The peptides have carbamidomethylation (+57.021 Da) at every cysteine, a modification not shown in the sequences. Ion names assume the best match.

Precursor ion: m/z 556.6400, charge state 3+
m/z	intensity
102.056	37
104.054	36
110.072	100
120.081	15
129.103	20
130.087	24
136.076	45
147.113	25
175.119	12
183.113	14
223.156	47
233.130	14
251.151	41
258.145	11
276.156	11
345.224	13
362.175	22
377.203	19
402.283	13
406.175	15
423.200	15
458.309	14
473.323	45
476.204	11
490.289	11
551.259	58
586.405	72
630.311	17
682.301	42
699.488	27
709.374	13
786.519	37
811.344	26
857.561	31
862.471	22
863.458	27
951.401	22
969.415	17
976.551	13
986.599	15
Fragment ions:
147.113	y1 +K
402.283	y3 +VR
473.323	y4 +A
586.405	y5 +L
699.488	y6 +L
786.519	y7 +S
857.561	y8 +A
986.599	y9 +E
709.374	y13++
251.151	b2 +HL
423.200	b4 +GD
551.259	b5 +Q
682.301	b6 +M
811.344	b7 +E
406.175	b7++
969.415	b9 +AS
129.103	y1-H2O
130.087	y1-NH3
951.401	b9-H2O
476.204	b9-H2O++
223.156	a2
102.056	E immonium
104.054	M immonium
110.072	H immonium
Putative IDs:
#1 HLGDQMEASLLAVRK	90%
Precursor error: +9.4 ppm | Species: Homo sapiens | Observed mass: 1666.898 Da | Residues whose order the peaks leave open: H1-L2, G3-D4, V13-R14

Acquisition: This sample is of Homo sapiens origin. The sample: material: cells; extract: HLA class I bound peptides (immunoprecipitation); fraction: SCX fraction 3. Fragmentation type: HCD.